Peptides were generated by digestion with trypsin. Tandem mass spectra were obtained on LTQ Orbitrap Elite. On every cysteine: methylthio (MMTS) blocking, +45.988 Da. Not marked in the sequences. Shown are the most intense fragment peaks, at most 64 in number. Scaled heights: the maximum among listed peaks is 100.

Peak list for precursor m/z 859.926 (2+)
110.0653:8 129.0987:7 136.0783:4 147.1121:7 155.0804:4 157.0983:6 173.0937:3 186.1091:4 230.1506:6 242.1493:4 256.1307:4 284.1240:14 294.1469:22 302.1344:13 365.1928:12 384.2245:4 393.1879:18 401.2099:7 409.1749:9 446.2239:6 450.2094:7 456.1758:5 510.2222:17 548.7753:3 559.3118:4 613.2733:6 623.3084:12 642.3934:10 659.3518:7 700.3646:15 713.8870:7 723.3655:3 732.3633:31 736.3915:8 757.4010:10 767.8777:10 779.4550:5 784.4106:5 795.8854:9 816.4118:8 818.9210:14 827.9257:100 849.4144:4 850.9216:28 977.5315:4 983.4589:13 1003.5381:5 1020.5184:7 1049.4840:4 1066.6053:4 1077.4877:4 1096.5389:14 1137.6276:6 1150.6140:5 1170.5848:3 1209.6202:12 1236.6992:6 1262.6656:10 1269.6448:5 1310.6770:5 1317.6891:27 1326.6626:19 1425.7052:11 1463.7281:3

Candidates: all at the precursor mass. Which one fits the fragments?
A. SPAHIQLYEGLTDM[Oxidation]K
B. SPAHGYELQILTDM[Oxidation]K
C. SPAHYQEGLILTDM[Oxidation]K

The peptide is SPAHGYELQILTDM[Oxidation]K (B). Matched b and y ion counts: 17 for A, 23 for B and 19 for C.

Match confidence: confident, 99%
Assignments: 147.1121: y1, 294.1469: y2, 409.1749: y3, 510.2222: y4, 623.3084: y5, 736.3915: y6, 977.5315: y8, 1269.6448: y10, 1326.6626: y11, 1463.7281: y12, 732.3633: y12++, 767.8777: y13++, 816.4118: y14++, 256.1307: b3, 393.1879: b4, 450.2094: b5, 613.2733: b6, 983.4589: b9, 1096.5389: b10, 548.7753: b10++, 1209.6202: b11, 1310.6770: b12, 1425.7052: b13, 230.1506: y2-CH4SO, 446.2239: y4-CH4SO, 559.3118: y5-CH4SO, 1262.6656: y11-CH4SO, 700.3646: y12-CH4SO++, 723.3655: y12-H2O++, 784.4106: y14-CH4SO++, 157.0983: a2, 365.1928: a4, 827.9257: parent-CH4SO++, 850.9216: parent-H2O++, 242.1493: int LQ, 136.0783: immonium Y